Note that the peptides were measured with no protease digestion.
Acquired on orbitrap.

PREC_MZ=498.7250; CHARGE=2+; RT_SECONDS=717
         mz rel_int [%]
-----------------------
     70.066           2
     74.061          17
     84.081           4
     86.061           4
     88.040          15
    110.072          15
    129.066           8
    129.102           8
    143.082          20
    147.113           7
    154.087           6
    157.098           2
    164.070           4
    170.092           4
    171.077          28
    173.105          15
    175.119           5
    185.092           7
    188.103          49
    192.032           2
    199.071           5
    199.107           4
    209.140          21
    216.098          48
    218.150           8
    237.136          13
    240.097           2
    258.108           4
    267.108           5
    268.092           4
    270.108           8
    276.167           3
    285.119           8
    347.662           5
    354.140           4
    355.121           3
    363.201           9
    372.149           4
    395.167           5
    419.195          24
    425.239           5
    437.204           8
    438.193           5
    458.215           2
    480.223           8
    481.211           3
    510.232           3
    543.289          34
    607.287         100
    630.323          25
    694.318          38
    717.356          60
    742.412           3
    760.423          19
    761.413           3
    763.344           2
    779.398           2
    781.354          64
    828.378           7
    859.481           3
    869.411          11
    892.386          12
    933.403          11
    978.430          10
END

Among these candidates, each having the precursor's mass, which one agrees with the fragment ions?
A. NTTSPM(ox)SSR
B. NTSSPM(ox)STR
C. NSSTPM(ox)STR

Select B (NTSSPM(ox)STR). A count of matched b and y ions gives 3 for A, 9 for B and 5 for C.

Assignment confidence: near certain, 99%
Fragment ions: 607.287 is y5; 781.354 is y7; 717.356 is y7-CH4SO; 188.103 is a2; 216.098 is b2; 694.318 is y6; 543.289 is y5-CH4SO; 630.323 is y6-CH4SO; 74.061 is imm T; 363.201 is y3; 285.119 is b3-H2O; 185.092 is SP internal; 199.071 is b2-NH3; 175.119 is y1; 347.662 is y6++; 372.149 is b4-H2O; 276.167 is y2; 510.232 is y4; 157.098 is SP-CO internal; 763.344 is y7-H2O; 70.066 is imm P